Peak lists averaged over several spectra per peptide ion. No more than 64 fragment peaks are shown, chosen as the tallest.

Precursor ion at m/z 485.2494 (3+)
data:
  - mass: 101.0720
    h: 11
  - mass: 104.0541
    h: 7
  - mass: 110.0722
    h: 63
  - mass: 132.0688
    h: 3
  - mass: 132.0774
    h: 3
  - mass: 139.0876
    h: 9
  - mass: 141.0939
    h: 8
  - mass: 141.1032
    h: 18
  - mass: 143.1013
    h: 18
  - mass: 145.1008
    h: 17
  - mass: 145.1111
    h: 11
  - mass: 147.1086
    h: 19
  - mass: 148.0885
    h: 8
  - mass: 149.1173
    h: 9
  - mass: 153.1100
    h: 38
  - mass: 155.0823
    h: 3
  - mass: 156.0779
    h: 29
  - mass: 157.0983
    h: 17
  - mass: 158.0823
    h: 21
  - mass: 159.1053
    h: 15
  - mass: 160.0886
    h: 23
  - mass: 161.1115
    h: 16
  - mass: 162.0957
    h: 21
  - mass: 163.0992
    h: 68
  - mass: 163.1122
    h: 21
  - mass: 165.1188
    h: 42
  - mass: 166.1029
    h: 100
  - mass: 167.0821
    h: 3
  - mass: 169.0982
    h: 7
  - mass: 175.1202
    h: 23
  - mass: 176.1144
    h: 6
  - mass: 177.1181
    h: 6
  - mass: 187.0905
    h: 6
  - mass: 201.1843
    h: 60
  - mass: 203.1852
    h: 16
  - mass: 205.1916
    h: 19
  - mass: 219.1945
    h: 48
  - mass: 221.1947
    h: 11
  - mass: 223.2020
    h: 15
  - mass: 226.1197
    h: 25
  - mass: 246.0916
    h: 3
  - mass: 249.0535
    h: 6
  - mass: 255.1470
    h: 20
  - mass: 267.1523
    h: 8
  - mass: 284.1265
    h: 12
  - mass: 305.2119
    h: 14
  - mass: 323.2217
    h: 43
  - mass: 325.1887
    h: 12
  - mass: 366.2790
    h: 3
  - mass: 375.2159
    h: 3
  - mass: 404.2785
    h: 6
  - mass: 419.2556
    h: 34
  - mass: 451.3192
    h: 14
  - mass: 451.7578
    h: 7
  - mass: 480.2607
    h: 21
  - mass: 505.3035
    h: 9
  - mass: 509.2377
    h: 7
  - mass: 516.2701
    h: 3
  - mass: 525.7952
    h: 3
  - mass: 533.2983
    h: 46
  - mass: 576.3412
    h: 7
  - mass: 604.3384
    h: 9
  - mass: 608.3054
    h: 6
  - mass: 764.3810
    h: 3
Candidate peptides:
#1 [iTRAQ8plex]-NNASPADPQVH	0.99
PTMs: an iTRAQ 8-plex tag on the N-terminus
Calculated mass: 1452.7264 Da
Bond coverage: 6 of 10
From protein: 33 kDa chaperonin (hslO, P0A6Y5)
Organism: Escherichia coli
Interpreted peaks: 156.0779 y1 +H | 255.1470 y2 +V | 480.2607 y4 +PQ | 419.2556 b1 +[iTRAQ8plex]-N | 533.2983 b2 +N | 604.3384 b3 +A | 509.2377 y10-H2O^2 | 516.2701 b2-NH3 | 505.3035 a2 | 576.3412 a3 | 284.1265 int. PAD | 325.1887 int. PQV | 608.3054 int. PADPQV | 101.0720 imm(Q) | 110.0722 imm(H) | 305.2119 tag ion

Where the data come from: Organism of origin: Escherichia coli. Fragmentation method: HCD.